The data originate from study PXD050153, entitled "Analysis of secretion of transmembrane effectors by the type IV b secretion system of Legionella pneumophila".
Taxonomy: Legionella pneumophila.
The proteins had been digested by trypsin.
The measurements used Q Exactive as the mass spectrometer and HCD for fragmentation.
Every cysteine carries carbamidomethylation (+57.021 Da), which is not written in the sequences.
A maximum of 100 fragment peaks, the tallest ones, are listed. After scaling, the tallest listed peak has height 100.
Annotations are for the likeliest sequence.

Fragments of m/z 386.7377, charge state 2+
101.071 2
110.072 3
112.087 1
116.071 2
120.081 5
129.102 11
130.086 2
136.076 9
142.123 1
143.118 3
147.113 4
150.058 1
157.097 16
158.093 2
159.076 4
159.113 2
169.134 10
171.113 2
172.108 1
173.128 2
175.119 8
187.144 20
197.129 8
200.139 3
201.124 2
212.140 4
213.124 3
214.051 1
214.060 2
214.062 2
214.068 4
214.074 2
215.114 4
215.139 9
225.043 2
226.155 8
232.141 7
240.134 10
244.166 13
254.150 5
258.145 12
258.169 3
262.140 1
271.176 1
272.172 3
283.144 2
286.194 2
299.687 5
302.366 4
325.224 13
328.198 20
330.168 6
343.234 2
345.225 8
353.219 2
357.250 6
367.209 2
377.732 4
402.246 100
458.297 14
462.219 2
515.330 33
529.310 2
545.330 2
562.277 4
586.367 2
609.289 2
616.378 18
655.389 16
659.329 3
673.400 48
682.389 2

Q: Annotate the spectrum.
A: 112.087 is Imm-R-NH3 | 129.102 is a2 | 143.118 is internal-IG-CO | 157.097 is b2 | 158.093 is y1-NH3 | 159.076 is internal-GT | 171.113 is internal-IG | 175.119 is y1 | 187.144 is internal-TI-CO | 197.129 is internal-TI-H2O | 215.114 is y2-NH3 | 215.139 is internal-TI | 232.141 is y2 | 240.134 is b3-H2O | 258.145 is b3 | 258.169 is y5^2 | 299.687 is y6-H2O^2 | 328.198 is y3-NH3 | 345.225 is y3 | 353.219 is b4-H2O | 377.732 is precursor-H2O^2 | 402.246 is y4 | 515.330 is y5 | 616.378 is y6 | 655.389 is y7-H2O | 673.400 is y7

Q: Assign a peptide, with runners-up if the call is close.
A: {"VGTIGIGR": 0.99}

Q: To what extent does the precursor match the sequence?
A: The calculated m/z comes out at 386.7374, for an error of +0.7 ppm.